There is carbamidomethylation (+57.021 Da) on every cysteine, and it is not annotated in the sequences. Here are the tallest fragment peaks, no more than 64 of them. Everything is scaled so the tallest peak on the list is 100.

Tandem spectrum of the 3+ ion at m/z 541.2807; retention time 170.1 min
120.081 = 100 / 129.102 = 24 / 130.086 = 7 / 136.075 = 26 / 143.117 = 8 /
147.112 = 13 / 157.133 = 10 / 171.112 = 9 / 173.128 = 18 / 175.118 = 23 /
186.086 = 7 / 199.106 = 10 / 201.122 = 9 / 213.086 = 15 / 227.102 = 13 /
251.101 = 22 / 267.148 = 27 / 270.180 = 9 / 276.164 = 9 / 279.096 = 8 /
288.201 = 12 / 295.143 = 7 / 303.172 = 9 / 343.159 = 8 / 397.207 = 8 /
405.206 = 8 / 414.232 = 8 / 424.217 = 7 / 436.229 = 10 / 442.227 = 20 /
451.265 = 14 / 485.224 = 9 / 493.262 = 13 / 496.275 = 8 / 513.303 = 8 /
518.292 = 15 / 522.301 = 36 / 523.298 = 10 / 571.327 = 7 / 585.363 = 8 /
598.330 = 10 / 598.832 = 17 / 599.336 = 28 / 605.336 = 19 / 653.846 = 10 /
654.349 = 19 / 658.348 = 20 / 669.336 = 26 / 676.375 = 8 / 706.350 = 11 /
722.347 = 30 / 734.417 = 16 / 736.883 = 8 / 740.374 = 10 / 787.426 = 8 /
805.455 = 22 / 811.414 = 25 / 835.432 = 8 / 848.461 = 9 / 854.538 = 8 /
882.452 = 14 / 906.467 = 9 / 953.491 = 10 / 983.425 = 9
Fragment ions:
immonium Y	136.075
y1	175.118
y2	288.201
b7-H2O^2	397.207
y3	451.265
y4	522.301
b5	599.336
y5-CH4SO	605.336
y5	669.336
y6-CH4SO	676.375
y6	740.374
b7	811.414
b8	882.452
b9	953.491
Possible peptides:
1) KLEDLPDAAM(+15.99)AYLR, 99%
PTMs: oxidation on M10 | Share of listed intensity explained: 27% | Cleavages seen: 8 of 13 | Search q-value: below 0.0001 | Measured neutral mass: 1620.820 Da
Probably co-isolated: ANETMGIALGM(+15.99)IETR, 3+, precursor 541.60. Ions: b2 186.086, y2 276.164, y3 405.206, y4 518.292, y6 722.347, y7 835.432, y8 906.467

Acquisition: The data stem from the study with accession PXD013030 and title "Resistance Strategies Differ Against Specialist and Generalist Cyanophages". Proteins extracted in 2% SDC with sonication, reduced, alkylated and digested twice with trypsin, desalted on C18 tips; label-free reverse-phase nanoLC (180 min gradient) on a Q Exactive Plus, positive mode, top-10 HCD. Recorded for this sample: organism: Synechococcus; treatment: cyanophage infection. For digestion, trypsin was used. The data were collected using HCD fragmentation.